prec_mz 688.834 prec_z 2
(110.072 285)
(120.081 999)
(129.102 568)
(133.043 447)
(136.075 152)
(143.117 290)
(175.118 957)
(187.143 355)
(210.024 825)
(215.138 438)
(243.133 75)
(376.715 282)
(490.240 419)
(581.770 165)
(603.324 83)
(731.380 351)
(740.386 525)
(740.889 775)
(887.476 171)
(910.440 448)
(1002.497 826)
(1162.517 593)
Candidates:
  ITC(+57.02)DGVQIWER, weak, 50%
  ITC(+57.02)DGVQLWER, weak, 50%
Leucine and isoleucine cannot be told apart here.
Measured neutral mass: 1375.653 Da
Fragment ions, assuming the first:
133.043: immonium C(cam)
175.118: y1
187.143: a2
215.138: b2
490.240: y3
581.770: y9^2
603.324: y4
731.380: y5
887.476: y7
1002.497: y8
1162.517: y9

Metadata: The biological source of the sample is Pseudomonas putida KT2440. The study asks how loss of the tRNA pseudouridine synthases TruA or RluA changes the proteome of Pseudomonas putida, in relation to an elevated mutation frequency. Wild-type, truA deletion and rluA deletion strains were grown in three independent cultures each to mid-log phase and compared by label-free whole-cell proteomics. Recorded for this sample: strain: PaW85 (KT2440 isogenic); material: whole cells; genotype: rluA deletion; medium: M9 glucose + casamino acids; time: mid-log phase. Proteins were cut into peptides with trypsin. The data come from LTQ Orbitrap XL.